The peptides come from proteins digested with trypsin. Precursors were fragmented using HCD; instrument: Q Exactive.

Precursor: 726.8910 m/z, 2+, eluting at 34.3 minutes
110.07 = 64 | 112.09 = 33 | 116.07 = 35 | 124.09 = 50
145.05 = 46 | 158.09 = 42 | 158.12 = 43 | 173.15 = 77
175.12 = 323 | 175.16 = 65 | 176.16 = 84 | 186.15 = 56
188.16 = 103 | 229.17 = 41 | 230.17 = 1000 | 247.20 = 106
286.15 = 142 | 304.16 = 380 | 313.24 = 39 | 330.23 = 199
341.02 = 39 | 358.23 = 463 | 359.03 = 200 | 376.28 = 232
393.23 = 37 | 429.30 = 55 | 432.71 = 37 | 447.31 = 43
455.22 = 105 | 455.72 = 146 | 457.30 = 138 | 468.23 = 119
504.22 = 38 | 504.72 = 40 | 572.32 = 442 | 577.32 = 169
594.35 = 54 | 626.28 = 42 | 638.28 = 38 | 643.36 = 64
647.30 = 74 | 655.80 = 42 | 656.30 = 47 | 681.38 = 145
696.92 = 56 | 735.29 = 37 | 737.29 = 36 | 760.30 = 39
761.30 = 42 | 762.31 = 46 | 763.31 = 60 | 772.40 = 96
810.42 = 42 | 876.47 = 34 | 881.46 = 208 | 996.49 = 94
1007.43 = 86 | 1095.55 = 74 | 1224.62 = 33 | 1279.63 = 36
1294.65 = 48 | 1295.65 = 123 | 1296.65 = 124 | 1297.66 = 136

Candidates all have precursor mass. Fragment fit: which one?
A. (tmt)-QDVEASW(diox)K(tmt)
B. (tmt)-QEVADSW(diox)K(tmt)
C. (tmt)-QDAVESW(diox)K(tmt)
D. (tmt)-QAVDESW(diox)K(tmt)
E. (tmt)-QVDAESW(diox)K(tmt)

(tmt)-QVDAESW(diox)K(tmt) (E).

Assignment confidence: good, 90%
Interpreted peaks: 376.28: y1 | 594.35: y2 | 681.38: y3 | 810.42: y4 | 881.46: y5 | 996.49: y6 | 1095.55: y7 | 358.23: b1 | 457.30: b2 | 572.32: b3 | 643.36: b4 | 772.40: b5 | 577.32: y2-NH3 | 330.23: a1 | 429.30: a2 | 230.17: tag ion